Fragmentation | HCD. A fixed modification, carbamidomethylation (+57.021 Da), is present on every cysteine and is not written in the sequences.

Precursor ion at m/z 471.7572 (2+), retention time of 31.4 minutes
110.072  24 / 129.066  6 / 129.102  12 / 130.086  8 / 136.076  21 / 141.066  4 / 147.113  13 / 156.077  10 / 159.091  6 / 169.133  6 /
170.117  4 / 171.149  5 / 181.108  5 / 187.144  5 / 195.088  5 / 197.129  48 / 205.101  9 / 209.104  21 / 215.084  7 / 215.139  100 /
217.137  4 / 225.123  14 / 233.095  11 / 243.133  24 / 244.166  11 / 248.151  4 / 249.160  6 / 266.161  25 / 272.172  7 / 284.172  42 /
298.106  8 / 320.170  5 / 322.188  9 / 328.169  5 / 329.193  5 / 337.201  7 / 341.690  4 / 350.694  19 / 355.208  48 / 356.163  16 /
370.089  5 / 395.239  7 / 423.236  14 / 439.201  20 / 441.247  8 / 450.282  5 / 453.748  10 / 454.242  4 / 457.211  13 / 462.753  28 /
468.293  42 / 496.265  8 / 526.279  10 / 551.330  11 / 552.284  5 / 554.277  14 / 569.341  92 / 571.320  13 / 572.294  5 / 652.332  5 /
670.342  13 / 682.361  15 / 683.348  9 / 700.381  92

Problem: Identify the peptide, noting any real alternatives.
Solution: ELMTLAHK
How sure: secure, 99%

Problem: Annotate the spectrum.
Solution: 110.072 imm. H, 129.102 y1-H2O, 130.086 y1-NH3, 147.113 y1, 181.108 internal AH-CO, 205.101 internal MT-CO, 209.104 internal AH, 215.084 internal MT-H2O, 215.139 a2, 225.123 b2-H2O, 233.095 internal MT, 243.133 b2, 266.161 y2-H2O, 284.172 y2, 322.188 internal LAH, 337.201 y3-H2O, 341.690 y6-H2O^2+, 350.694 y6^2+, 355.208 y3, 356.163 b3-H2O, 423.236 internal TLAH, 450.282 y4-H2O, 457.211 b4-H2O, 462.753 precursor-H2O^2+, 468.293 y4, 551.330 y5-H2O, 569.341 y5, 683.348 y6-NH3, 700.381 y6

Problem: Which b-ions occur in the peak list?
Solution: b2.

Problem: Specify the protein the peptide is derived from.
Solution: Serine-threonine kinase receptor-associated protein (STRAP, Q9Y3F4), residues 93 to 100.

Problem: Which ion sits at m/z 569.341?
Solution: m/z 569.341 is due to y5, that is, the last 5 residues (TLAHK), charge 1+.